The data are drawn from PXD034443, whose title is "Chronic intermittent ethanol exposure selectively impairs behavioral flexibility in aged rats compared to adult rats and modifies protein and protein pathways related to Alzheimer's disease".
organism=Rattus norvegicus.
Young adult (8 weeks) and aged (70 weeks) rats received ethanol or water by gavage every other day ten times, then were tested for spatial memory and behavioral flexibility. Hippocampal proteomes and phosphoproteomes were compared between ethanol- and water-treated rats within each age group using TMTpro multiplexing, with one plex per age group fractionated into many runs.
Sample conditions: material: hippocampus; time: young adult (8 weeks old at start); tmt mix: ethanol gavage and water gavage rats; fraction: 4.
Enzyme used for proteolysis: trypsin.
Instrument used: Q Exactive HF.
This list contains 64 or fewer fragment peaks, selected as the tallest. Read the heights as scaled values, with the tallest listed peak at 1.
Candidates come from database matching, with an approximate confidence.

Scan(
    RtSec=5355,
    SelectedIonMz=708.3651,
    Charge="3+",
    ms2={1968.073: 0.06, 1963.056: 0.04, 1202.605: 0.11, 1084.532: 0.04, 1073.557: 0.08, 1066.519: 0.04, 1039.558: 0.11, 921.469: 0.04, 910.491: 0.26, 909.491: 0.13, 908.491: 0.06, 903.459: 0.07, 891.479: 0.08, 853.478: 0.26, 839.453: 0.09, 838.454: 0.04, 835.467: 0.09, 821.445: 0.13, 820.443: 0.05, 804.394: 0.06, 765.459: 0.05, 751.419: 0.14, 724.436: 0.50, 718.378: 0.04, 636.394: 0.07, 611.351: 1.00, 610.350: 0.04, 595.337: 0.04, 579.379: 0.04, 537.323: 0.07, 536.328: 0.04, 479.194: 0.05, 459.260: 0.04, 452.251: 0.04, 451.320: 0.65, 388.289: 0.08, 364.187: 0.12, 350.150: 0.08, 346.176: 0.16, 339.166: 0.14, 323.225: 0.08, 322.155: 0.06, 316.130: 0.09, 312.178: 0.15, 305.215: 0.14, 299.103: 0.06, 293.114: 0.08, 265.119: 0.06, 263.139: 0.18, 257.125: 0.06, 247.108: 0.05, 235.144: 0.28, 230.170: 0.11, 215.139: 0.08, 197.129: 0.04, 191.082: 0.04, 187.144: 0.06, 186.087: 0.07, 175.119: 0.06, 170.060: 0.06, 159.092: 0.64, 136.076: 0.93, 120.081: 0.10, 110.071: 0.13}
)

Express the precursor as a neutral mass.
2122.073 Da, which is the difference m/z − 1.00728 multiplied by 3.

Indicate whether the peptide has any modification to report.
Yes, record carbamidomethylation on C14 and a TMTpro tag on K15.

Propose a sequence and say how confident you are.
{"VYTLSTAGQYWELC(cam)K(tmtpro)": "very high"}

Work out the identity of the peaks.
611.351 [y2], 136.076 [imm. Y], 451.320 [y1], 159.092 [imm. W], 724.436 [y3], 235.144 [a2], 853.478 [y4], 263.139 [b2], 346.176 [b3-18], 305.215 [intact tag], 364.187 [b3], 1039.558 [y5], 835.467 [y4-18], 316.130 [internal WE], 215.139 [internal TL], 350.150 [internal YW], 186.087 [internal GQ], 903.459 [b9-18], 187.144 [internal TL-28], 265.119 [internal YT], 322.155 [internal YW-28], 257.125 [internal AGQ], 247.108 [internal YT-18], 479.194 [internal YWE], 718.378 [b7-18], 459.260 [b4-18], 1066.519 [b10-18], 197.129 [internal TL-18], 1084.532 [b10], 921.469 [b9]

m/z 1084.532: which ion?
m/z 1084.532 is assigned as b10, that is, the first 10 residues (VYTLSTAGQY), charge 1+.

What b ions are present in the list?
b2, b3, b9 and b10.